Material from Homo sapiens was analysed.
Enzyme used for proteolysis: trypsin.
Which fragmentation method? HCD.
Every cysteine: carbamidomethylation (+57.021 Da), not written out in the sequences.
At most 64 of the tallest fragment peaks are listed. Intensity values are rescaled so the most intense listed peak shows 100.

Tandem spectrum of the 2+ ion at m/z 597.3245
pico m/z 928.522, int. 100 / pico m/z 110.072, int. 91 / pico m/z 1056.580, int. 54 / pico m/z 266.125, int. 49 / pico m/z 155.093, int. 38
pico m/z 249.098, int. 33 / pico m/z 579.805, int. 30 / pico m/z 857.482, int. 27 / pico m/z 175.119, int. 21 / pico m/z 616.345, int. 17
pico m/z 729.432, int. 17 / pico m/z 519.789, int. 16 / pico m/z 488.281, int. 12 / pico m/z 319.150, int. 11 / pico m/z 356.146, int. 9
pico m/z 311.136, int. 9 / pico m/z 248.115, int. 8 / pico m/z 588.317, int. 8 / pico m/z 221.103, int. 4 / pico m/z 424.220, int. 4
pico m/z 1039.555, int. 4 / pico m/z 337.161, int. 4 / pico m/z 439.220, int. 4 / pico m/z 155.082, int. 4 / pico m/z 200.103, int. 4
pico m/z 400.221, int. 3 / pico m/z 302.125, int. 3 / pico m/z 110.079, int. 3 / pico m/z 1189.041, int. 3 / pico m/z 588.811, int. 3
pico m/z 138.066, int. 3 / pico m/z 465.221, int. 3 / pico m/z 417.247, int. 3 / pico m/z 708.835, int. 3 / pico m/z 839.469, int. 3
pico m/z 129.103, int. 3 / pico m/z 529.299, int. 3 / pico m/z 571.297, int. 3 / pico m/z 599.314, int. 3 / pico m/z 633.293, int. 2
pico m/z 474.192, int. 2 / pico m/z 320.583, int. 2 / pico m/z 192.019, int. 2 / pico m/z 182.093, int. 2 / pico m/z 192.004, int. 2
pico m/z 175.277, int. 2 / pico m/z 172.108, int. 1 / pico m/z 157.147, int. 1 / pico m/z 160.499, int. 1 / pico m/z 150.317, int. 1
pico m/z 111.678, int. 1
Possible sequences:
#1 HQAQLQALER (99%)
PTMs: none
Chemical formula: C50H84N18O16
Precursor mass error: +2.7 ppm
Order taken from the database: L8-E9
Fragment assignments:
  110.072 H immonium
  172.108 internal QA-28
  175.119 y1
  200.103 internal QA
  248.115 b2-18
  249.098 b2-17
  266.125 b2
  319.150 b3-18
  337.161 b3
  400.221 y3-17
  417.247 y3
  465.221 b4
  488.281 y4
  519.789 y9-18^2
  588.317 precursor-18^2
  588.811 precursor-17^2
  599.314 y5-17
  616.345 y5
  729.432 y6
  839.469 y7-18
  857.482 y7
  928.522 y8
  1039.555 y9-17
  1056.580 y9